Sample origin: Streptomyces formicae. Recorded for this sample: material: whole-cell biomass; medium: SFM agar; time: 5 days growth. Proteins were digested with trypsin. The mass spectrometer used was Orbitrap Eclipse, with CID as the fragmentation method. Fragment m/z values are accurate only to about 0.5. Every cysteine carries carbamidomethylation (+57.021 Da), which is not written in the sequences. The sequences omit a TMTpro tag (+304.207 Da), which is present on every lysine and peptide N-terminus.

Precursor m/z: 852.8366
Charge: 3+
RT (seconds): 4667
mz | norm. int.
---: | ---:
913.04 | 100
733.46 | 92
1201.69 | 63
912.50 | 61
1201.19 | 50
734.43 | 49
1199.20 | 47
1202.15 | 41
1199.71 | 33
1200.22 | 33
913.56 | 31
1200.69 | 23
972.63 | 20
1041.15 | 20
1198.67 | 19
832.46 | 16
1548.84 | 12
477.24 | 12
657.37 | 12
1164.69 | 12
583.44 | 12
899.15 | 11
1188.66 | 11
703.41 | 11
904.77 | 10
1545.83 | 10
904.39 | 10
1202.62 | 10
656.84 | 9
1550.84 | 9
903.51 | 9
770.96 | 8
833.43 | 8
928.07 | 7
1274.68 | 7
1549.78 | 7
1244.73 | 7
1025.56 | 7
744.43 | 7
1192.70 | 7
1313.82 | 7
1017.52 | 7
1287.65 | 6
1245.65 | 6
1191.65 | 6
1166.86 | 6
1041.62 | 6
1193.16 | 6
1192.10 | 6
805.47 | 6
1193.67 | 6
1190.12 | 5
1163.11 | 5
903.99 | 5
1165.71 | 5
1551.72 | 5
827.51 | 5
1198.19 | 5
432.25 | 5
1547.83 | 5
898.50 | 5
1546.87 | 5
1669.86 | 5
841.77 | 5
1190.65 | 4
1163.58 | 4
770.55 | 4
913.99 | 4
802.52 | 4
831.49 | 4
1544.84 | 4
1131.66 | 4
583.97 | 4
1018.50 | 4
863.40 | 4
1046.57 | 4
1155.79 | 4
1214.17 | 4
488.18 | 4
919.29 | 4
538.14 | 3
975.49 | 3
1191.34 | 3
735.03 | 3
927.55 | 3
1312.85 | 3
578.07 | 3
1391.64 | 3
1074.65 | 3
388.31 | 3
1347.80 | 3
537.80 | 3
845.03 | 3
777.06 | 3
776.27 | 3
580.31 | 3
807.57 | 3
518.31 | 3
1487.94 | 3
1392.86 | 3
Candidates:
* GDLLEANGGIFKPQGK - 99%
PTMs: only the fixed ones
Chemical formula: C97[13C]21H193N23[15N]6O32
Error: -0.5 ppm
Explained intensity: 28%
Protein: Malate dehydrogenase (mdh, A0A291QDZ5)
Residues: 100-115
Protein's organism: Streptomyces formicae
Neutral mass: 2555.488 Da
Stretches of unproven order: G1-D2, P13-K16
Assigned peaks:
y4	733.46
b12 2+	912.50
y4 M+1	734.43
b5	832.46
b2	477.24
y6 2+	657.37
y5 2+	583.44
b4	703.41
b6	903.51
b5 M+1	833.43
b10	1244.73
b7	1017.52
b10 M+1	1245.65
y10 2+	827.51
y9 2+	770.55
b9	1131.66
b7 M+1	1018.50
y12 2+	927.55
y6	1312.85
b11	1391.64
b8	1074.65
b8 2+	537.80